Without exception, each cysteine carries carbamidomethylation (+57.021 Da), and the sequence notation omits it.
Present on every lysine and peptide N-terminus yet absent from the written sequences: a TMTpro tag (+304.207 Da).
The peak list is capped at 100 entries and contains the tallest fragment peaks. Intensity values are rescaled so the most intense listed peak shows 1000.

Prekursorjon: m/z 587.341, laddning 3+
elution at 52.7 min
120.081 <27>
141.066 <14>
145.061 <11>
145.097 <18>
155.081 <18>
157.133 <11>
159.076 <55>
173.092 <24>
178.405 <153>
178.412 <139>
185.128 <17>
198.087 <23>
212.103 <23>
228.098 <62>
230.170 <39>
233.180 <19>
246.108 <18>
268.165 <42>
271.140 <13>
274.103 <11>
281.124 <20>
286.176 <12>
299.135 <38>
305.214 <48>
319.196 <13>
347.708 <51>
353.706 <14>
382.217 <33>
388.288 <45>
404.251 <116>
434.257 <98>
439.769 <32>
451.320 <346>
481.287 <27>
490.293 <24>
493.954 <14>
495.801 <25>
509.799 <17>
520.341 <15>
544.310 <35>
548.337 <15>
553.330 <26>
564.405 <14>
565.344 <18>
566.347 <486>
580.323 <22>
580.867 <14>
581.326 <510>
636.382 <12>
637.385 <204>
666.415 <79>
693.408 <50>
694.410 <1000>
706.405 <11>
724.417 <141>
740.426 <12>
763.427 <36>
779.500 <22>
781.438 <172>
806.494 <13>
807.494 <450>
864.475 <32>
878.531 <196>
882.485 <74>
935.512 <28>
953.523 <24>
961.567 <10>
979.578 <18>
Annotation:
mz,ion
451.320,y(1) +K
566.347,y(2) +D
637.385,y(3) +A
319.196,y(3)^2
724.417,y(4) +S
781.438,y(5) +G
882.485,y(6) +T
953.523,y(7) +A
434.257,b(1) +E
581.326,b(2) +F
694.410,b(3) +I
807.494,b(4) +L
878.531,b(5) +A
979.578,b(6) +T
548.337,y(2)-18
706.405,y(4)-18
353.706,y(4)-18^2
763.427,y(5)-18
382.217,y(5)-18^2
864.475,y(6)-18
935.512,y(7)-18
961.567,b(6)-18
553.330,a(2)
666.415,a(3)
779.500,a(4)
141.066,internal TG-18
145.061,internal GS
145.097,internal AT-28
155.081,internal AT-18
157.133,internal LA-28
159.076,internal TG
173.092,internal AT
185.128,internal LA
228.098,internal TGS-18
246.108,internal TGS
268.165,internal LAT-18
274.103,internal SAD
286.176,internal LAT
120.081,immonium F
305.214,cleaved tag
Hits: {"EFILATGSADK": "firm, 99%"}
Intensity explained: 81%
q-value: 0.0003
Termini: one end was not made by the enzyme

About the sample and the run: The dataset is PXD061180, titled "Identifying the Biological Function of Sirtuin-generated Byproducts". Taxonomy: Homo sapiens. The study asks whether O-acetyl-ADP-ribose, a byproduct of sirtuin deacetylation, and related metabolites bind proteins. HCT116 cell lysates were treated with water or each metabolite, heated over a temperature gradient, and the soluble proteome was quantified in one TMTpro multiplex using a proteome integral solubility (PISA) assay. The runs are basic reversed-phase fractions of that single multiplex. Sample details: strain: HCT116; material: cell lysate; extract: soluble fraction after 48-58 °C heat gradient; multiplexed treatments: water control, O-acetyl-ADP-ribose, ADP-ribose, nicotinamide, NAD, AMP (1 mM each). Proteins were digested with trypsin. MS/MS on Orbitrap Fusion Lumos, fragmentation by HCD.